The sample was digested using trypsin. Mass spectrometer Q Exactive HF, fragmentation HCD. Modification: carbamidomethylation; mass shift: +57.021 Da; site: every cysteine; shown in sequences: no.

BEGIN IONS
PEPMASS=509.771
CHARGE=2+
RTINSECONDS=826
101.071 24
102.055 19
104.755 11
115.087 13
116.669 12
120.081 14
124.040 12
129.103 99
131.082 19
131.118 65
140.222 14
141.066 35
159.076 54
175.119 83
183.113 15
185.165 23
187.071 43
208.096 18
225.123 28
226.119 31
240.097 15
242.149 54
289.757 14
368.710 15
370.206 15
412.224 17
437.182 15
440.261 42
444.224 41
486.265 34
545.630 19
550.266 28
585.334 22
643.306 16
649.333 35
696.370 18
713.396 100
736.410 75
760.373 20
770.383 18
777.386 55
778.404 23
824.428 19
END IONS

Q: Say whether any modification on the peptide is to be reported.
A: Yes, record oxidation on M6.

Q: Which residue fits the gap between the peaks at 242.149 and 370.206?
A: The gap amounts to 128.057; the matching residue is glutamine (Q) at residue mass 128.059.

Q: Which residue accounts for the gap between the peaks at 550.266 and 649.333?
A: Peak-to-peak difference 99.067; matches valine (V), residue mass 99.068.

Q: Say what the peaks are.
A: 175.119 -> y1 +R; 437.182 -> y3 +M[Oxidation]D; 550.266 -> y4 +L; 649.333 -> y5 +V; 777.386 -> y6 +Q; 242.149 -> b2 +IQ; 370.206 -> b3 +Q; 486.265 -> y4-CH4SO; 585.334 -> y5-CH4SO; 713.396 -> y6-CH4SO; 760.373 -> y6-NH3; 444.224 -> y7-H2O^2; 225.123 -> b2-NH3; 101.071 -> Q immonium

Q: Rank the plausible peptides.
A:
#1 IQQVLM[Oxidation]DR [99%]